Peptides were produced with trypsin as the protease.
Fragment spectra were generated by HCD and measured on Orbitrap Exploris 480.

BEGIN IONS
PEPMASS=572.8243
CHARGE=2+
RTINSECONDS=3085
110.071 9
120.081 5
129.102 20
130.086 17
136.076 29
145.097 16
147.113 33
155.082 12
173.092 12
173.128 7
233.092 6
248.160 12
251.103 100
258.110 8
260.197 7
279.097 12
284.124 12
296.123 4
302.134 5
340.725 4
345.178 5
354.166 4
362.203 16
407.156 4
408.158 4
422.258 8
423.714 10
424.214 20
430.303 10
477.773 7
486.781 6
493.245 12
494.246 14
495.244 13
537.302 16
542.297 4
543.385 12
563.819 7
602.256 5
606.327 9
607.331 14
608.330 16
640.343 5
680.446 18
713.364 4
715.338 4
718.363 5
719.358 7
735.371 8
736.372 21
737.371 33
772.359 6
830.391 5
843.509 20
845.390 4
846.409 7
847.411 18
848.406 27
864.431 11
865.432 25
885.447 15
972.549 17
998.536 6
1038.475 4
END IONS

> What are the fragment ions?
y1 +K 147.113 | y2 +L 260.197 | y4 +GL 430.303 | y5 +L 543.385 | y6 +H 680.446 | y6++ 340.725 | y7 +Y 843.509 | y7++ 422.258 | y8 +E 972.549 | y8++ 486.781 | y9++ +T 537.302 | b2 +AT 173.092 | b3 +E 302.134 | b5 +YH 602.256 | b6 +L 715.338 | b7 +G 772.359 | b8 +L 885.447 | b9 +L 998.536 | y1-H2O 129.102 | y1-NH3 130.086 | y8-H2O++ 477.773 | b2-H2O 155.082 | b3-H2O 284.124 | a2 145.097 | prec-H2O++ 563.819 | imm H 110.071 | imm Y 136.076

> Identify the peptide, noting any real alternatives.
- ATEYHLGLLK - 0.99

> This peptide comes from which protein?
Developmentally-regulated GTP-binding protein 2 (Drg2, A6HF46), residues 22 to 31.